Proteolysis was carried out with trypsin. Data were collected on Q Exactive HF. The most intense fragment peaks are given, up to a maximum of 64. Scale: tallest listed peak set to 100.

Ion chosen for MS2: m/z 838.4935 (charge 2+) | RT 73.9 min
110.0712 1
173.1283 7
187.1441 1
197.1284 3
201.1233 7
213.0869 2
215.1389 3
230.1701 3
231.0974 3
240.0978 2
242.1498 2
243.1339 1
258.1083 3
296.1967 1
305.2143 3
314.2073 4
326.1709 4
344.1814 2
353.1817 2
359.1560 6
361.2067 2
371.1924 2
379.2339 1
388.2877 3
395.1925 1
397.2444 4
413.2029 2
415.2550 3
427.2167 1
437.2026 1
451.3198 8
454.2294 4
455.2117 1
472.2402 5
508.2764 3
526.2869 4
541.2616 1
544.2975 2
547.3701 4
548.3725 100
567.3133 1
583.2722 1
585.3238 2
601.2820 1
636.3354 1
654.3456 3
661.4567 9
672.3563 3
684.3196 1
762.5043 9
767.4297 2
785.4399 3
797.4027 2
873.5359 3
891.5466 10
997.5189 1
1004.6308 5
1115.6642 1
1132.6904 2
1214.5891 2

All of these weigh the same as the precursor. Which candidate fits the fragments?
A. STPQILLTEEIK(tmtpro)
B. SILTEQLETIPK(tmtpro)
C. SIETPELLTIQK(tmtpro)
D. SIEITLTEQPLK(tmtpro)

B = SILTEQLETIPK(tmtpro).

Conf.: secure
Explained peaks: 548.3725 -> y2; 891.5466 -> y5; 661.4567 -> y3; 762.5043 -> y4; 451.3198 -> y1; 201.1233 -> b2; 173.1283 -> a2; 359.1560 -> internal TEQ; 472.2402 -> internal LTEQ; 1004.6308 -> y6; 526.2869 -> b5-18; 397.2444 -> b4-18; 326.1709 -> internal LTE-18; 314.2073 -> b3; 654.3456 -> b6-18; 215.1389 -> internal LT; 415.2550 -> b4; 873.5359 -> y5-18; 231.0974 -> internal TE; 785.4399 -> b7; 672.3563 -> b6; 305.2143 -> cleaved tag; 197.1284 -> internal LT-18; 258.1083 -> internal EQ; 767.4297 -> b7-18; 344.1814 -> internal LTE; 371.1924 -> internal EQL; 353.1817 -> internal EQL-18; 240.0978 -> internal EQ-18; 544.2975 -> b5; 242.1498 -> internal QL; 1132.6904 -> y7; 213.0869 -> internal TE-18; 997.5189 -> b9-18; 187.1441 -> internal LT-28; 296.1967 -> b3-18; 243.1339 -> internal LE; 1115.6642 -> y7-17